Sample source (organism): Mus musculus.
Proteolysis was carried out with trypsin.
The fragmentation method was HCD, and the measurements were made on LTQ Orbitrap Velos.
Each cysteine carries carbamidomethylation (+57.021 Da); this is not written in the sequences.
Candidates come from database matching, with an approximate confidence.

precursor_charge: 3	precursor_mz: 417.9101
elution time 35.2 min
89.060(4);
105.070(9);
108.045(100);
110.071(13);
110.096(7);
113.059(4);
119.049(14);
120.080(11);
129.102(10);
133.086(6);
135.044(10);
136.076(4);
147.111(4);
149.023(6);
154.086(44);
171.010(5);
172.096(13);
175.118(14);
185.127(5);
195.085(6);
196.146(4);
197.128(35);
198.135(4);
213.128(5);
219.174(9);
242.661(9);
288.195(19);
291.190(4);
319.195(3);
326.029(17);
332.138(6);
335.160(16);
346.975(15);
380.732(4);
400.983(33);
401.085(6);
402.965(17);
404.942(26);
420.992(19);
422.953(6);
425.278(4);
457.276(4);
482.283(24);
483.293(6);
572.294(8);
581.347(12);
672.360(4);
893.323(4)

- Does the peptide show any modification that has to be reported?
  No, none to report.

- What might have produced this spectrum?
  KGSLADVVGHLR
Estimated confidence: very strong, 99%

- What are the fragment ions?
  175.118: y1 +R
288.195: y2 +L
425.278: y3 +H
213.128: y3 2+
482.283: y4 +G
581.347: y5 +V
291.190: y5 2+
457.276: b5
572.294: b6 +D
110.071: Imm-H
483.293: y4 iso1

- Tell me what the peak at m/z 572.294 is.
  m/z 572.294 corresponds to b6, i.e. the first 6 residues (KGSLAD), charge 1+.

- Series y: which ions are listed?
  y1, y2, y3, y4 and y5.

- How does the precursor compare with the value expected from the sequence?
  The calculated m/z comes out at 417.9104, for an error of -0.8 ppm.